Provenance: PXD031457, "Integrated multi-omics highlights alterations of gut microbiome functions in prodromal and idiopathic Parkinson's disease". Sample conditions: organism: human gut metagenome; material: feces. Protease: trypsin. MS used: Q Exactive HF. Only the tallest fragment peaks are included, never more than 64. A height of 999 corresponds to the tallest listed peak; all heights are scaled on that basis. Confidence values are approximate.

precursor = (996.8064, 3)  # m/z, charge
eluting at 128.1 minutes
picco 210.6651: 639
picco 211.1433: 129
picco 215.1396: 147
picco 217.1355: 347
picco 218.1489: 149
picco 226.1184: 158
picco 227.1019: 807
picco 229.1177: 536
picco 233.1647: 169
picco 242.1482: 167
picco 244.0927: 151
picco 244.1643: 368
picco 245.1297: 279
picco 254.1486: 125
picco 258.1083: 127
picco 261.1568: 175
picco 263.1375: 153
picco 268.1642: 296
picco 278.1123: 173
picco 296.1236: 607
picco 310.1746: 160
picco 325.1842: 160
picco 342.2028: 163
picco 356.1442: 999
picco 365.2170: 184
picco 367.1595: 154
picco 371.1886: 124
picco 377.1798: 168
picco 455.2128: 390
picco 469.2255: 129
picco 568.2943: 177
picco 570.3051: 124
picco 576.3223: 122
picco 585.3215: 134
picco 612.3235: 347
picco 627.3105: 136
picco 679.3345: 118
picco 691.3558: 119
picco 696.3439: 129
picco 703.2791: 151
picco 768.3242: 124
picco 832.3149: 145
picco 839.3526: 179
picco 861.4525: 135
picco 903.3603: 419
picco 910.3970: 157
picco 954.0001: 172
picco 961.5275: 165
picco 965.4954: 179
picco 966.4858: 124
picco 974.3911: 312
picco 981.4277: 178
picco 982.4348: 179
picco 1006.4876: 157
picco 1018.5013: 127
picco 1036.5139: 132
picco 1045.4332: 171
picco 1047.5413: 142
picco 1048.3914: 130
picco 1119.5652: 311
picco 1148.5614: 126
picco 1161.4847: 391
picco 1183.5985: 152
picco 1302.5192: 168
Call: VYNFSAGPAVLPEEVLQEAAAEMM[Oxidation]DYK
How sure: 50%
Lower-ranked matches: VYNFSAGPAVLPEEVLQEAAAEM[Oxidation]MDYK (40%)
The site of the modification is ambiguous.
What each peak is (best match):
picco 210.6651: 639 = none
picco 211.1433: 129 = none
picco 215.1396: 147 = none
picco 217.1355: 347 = none
picco 218.1489: 149 = none
picco 226.1184: 158 = none
picco 227.1019: 807 = none
picco 229.1177: 536 = none
picco 233.1647: 169 = none
picco 242.1482: 167 = none
picco 244.0927: 151 = none
picco 244.1643: 368 = none
picco 245.1297: 279 = b2-18
picco 254.1486: 125 = none
picco 258.1083: 127 = none
picco 261.1568: 175 = none
picco 263.1375: 153 = b2
picco 268.1642: 296 = none
picco 278.1123: 173 = y4-17^2
picco 296.1236: 607 = none
picco 310.1746: 160 = y2
picco 325.1842: 160 = none
picco 342.2028: 163 = none
picco 356.1442: 999 = none
picco 365.2170: 184 = none
picco 367.1595: 154 = none
picco 371.1886: 124 = none
picco 377.1798: 168 = b3
picco 455.2128: 390 = none
picco 469.2255: 129 = none
picco 568.2943: 177 = none
picco 570.3051: 124 = none
picco 576.3223: 122 = none
picco 585.3215: 134 = none
picco 612.3235: 347 = none
picco 627.3105: 136 = none
picco 679.3345: 118 = none
picco 691.3558: 119 = none
picco 696.3439: 129 = none
picco 703.2791: 151 = y5
picco 768.3242: 124 = y6-64
picco 832.3149: 145 = y6
picco 839.3526: 179 = y7-64
picco 861.4525: 135 = none
picco 903.3603: 419 = y7
picco 910.3970: 157 = y8-64
picco 954.0001: 172 = none
picco 961.5275: 165 = none
picco 965.4954: 179 = none
picco 966.4858: 124 = none
picco 974.3911: 312 = y8
picco 981.4277: 178 = y9-64
picco 982.4348: 179 = y9-64 isotope
picco 1006.4876: 157 = b10
picco 1018.5013: 127 = none
picco 1036.5139: 132 = none
picco 1045.4332: 171 = y9
picco 1047.5413: 142 = none
picco 1048.3914: 130 = none
picco 1119.5652: 311 = b11
picco 1148.5614: 126 = none
picco 1161.4847: 391 = none
picco 1183.5985: 152 = none
picco 1302.5192: 168 = y11